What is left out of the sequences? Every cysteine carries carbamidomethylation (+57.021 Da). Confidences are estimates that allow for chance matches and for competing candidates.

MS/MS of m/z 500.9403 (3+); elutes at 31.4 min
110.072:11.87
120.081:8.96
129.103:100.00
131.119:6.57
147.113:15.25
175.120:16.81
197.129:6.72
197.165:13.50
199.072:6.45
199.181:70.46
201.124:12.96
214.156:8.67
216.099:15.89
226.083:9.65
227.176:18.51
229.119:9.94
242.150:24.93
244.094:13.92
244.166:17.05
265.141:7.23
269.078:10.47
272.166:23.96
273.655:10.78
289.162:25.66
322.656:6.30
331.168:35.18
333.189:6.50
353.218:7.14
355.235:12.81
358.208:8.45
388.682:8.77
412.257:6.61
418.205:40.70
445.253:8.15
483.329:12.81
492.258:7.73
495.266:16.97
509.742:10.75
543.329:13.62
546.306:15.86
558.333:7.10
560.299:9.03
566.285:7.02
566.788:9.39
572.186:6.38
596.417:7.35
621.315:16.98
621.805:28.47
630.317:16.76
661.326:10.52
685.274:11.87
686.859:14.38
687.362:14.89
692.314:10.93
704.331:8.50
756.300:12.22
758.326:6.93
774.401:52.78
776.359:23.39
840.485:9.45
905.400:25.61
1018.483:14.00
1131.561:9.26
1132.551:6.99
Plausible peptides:
#1 KLQLLEDDKENR (99%)
Modifications: none
Theoretical neutral mass: 1499.7944 Da
Intensity explained: 42%
Precursor neutral mass: 1499.799 Da
Order not fixed by the main ion series: none
Fragment assignments:
110.072:11.87 ?
120.081:8.96 ?
129.103:100.00 ?
131.119:6.57 ?
147.113:15.25 ?
175.120:16.81 y1+
197.129:6.72 ?
197.165:13.50 ?
199.072:6.45 ?
199.181:70.46 ?
201.124:12.96 ?
214.156:8.67 ?
216.099:15.89 ?
226.083:9.65 ?
227.176:18.51 ?
229.119:9.94 ?
242.150:24.93 ?
244.094:13.92 ?
244.166:17.05 ?
265.141:7.23 y4-NH3++
269.078:10.47 ?
272.166:23.96 ?
273.655:10.78 y4++
289.162:25.66 y2+
322.656:6.30 y5-NH3++
331.168:35.18 y5++
333.189:6.50 ?
353.218:7.14 b3-NH3+
355.235:12.81 internal LQL
358.208:8.45 ?
388.682:8.77 y6++
412.257:6.61 ?
418.205:40.70 y3+
445.253:8.15 ?
483.329:12.81 b4+
492.258:7.73 ?
495.266:16.97 precursor-NH3+++
509.742:10.75 y8++
543.329:13.62 ?
546.306:15.86 y4+
558.333:7.10 ?
560.299:9.03 ?
566.285:7.02 y9++
566.788:9.39 y9++ 13C
572.186:6.38 ?
596.417:7.35 b5+
621.315:16.98 y10-H2O++
621.805:28.47 y10-NH3++
630.317:16.76 y10++
661.326:10.52 y5+
685.274:11.87 ?
686.859:14.38 y11++
687.362:14.89 y11++ 13C
692.314:10.93 ?
704.331:8.50 ?
756.300:12.22 ?
758.326:6.93 ?
774.401:52.78 ?
776.359:23.39 y6+
840.485:9.45 b7+
905.400:25.61 y7+
1018.483:14.00 y8+
1131.561:9.26 y9+
1132.551:6.99 ?

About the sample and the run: The sample under study is from Homo sapiens. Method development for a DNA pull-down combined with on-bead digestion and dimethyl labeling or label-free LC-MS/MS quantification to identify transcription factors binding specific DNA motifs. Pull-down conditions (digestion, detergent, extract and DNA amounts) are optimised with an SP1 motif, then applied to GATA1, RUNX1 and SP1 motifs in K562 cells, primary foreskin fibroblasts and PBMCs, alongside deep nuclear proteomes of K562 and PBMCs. Conditions of this sample: treatment: SP1 motif DNA; method: label-free; digestion: trypsin and LysC. Ion dissociation was performed by HCD.